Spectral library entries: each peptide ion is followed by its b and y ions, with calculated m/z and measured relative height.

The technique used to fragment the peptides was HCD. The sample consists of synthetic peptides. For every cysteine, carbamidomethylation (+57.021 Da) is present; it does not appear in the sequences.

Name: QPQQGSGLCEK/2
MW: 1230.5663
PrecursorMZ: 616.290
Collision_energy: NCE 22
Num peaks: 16
147.113 158 y1
226.119 25 b2
276.155 202 y2
354.177 239 b3
436.186 481 y3
439.705 31 y8++
482.236 21 b4
503.735 467 y9++
549.270 107 y4
552.261 100 y10++
606.292 524 y5
693.324 290 y6
750.345 999 y7
796.395 31 b8
878.404 299 y8
1006.462 91 y9

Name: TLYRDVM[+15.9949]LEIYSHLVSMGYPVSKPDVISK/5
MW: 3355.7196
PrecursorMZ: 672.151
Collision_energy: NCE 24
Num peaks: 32
147.113 120 y1
215.139 999 b2
234.145 87 y2
357.213 90 y10+++
374.703 153 b6++
437.256 49 y8++
448.221 636 b7++
504.763 197 b8++
535.316 559 y10++
546.605 54 b13+++
569.284 229 b9++
625.826 51 b10++
645.359 311 y12++
648.680 165 y18+++
649.330 236 b5
703.035 319 y19+++
710.879 68 y13++
740.729 888 y20+++
748.399 284 b6
754.395 381 y14++
783.743 488 y21+++
803.929 288 y15++
819.403 145 b13++
821.438 668 y22+++
860.471 135 y16++
870.450 171 y23+++
873.504 111 y8
875.945 99 b14++
895.434 289 b7
1063.026 77 b18++
1069.625 94 y10
1137.561 96 b9

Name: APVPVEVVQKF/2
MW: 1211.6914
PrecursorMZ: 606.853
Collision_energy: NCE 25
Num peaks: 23
166.086 19 y1
169.097 342 b2
268.166 386 b3
294.181 72 y2
365.218 16 b4
422.240 36 y3
464.287 19 b5
473.274 400 y8++
521.308 39 y4
522.808 125 y9++
524.313 58 b10++
571.334 77 y10++
593.329 19 b6
620.377 34 y5
692.398 36 b7
749.419 54 y6
791.466 50 b8
848.488 41 y7
919.525 74 b9
945.540 999 y8
1044.609 102 y9
1047.620 5 b10
1141.662 8 y10

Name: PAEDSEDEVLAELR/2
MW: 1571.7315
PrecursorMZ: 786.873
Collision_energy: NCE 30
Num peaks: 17
169.097 999 b2
175.119 368 y1
288.203 360 y2
298.140 419 b3
413.167 413 b4
417.246 167 y3
488.283 327 y4
601.367 389 y5
700.435 283 y6
744.268 102 b7
829.478 347 y7
944.505 368 y8
1073.547 202 y9
1160.579 375 y10
1275.606 317 y11
1404.649 386 y12
1475.686 278 y13

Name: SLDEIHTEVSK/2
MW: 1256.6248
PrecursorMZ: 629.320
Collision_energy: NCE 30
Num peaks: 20
147.113 869 y1
201.123 880 b2
234.145 533 y2
316.150 335 b3
333.213 139 y3
350.685 103 y6++
445.193 563 b4
462.256 194 y4
471.748 159 y8++
529.262 999 y9++
558.277 153 b5
563.304 426 y5
585.804 313 y10++
695.336 328 b6
700.362 995 y6
813.446 371 y7
925.426 201 b8
942.489 272 y8
1024.495 241 b9
1057.516 653 y9